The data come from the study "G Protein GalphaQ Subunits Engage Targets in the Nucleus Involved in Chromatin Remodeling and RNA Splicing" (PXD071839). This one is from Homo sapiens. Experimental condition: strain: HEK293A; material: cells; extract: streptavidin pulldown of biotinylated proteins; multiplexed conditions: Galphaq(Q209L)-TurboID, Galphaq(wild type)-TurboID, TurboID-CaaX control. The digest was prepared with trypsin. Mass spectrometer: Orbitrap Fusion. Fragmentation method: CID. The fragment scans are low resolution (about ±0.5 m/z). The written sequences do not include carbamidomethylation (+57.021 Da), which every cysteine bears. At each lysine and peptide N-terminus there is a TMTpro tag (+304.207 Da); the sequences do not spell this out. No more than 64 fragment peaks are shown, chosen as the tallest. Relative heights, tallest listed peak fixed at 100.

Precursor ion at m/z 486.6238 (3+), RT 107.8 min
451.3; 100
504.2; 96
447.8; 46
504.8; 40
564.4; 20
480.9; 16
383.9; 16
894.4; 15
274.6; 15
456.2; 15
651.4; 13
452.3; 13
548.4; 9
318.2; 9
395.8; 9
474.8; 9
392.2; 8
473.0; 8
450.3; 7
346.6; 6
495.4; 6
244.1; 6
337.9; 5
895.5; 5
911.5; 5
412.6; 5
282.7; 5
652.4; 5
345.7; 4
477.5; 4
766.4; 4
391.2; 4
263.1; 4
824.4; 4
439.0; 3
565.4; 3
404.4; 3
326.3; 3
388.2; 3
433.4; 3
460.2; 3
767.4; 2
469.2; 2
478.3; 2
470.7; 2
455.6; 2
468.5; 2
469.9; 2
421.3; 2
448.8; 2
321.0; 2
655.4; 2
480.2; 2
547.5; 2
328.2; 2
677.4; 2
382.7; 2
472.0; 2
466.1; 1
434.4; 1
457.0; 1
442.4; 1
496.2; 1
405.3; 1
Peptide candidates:
1. AGAFDQLK (90%)
2. ASTAMGSPK (10%)
Different peptides fit this precursor.
Mods: only the fixed ones | Calculated monoisotopic mass: 1456.8535 Da | Mass error: -2.7 ppm | Intensity explained: 61% | Residues the ladder does not order: A1-F4
Annotation under the best match:
m/z 451.3: y1
m/z 564.4: y2
m/z 282.7: y2²⁺
m/z 404.4: y4²⁺
m/z 651.4: b4
m/z 326.3: b4²⁺
m/z 766.4: b5
m/z 383.9: b5²⁺
m/z 894.4: b6
m/z 447.8: b6²⁺
m/z 504.2: b7²⁺ or b3
m/z 480.9: precursor-H2O³⁺
m/z 452.3: y1 13C
m/z 565.4: y2 13C
m/z 652.4: b4 13C
m/z 767.4: b5 13C
m/z 895.5: b6 13C